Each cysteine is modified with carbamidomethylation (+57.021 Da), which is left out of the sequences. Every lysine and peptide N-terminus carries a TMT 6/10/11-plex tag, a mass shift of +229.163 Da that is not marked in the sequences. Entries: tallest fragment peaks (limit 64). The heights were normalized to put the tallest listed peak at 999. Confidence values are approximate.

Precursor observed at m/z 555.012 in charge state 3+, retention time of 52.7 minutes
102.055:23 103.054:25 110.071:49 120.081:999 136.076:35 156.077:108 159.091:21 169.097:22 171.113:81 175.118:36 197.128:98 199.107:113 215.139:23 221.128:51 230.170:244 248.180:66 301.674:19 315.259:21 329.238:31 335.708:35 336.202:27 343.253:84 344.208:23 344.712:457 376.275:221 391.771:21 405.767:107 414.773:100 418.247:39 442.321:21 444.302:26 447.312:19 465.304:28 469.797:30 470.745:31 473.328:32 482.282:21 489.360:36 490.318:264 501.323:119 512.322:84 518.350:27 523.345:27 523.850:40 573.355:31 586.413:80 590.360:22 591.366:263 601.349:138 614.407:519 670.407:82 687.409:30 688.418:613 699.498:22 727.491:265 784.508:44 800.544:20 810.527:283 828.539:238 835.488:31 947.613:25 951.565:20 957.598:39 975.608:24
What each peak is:
120.081 immonium F
171.113 internal GL
197.128 internal IT-18
199.107 internal PT
215.139 internal IT
230.170 cleaved tag
315.259 a(1)
335.708 y(4)-18^2
336.202 y(4)-17^2
343.253 b(1)
344.712 y(4)^2
376.275 y(1)
418.247 y(5)^2
444.302 b(2)
473.328 a(3)
490.318 y(2)
501.323 b(3)
573.355 y(3)-18
586.413 a(4)
591.366 y(3)
614.407 b(4)
670.407 y(4)-18
688.418 y(4)
699.498 a(5)
727.491 b(5)
800.544 a(6)
810.527 b(6)-18
828.539 b(6)
835.488 y(5)
947.613 a(7)
957.598 b(7)-18
975.608 b(7)
Matches:
1. ITGLITFPTNK 0.99
Modified residues: only the fixed ones
Formula: C72[13C]8H133N15[15N]2O20
Matched intensity: 80%
Bond coverage: 10 of 10
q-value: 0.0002
Observed mass: 1662.014 Da
Order not fixed by the main ion series: none

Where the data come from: Sample source (organism): Oceanidesulfovibrio marinus. Sample details: run type: fraction series; strain: CS1; material: cells. Digest: trypsin. Instrument: Q Exactive Plus, HCD.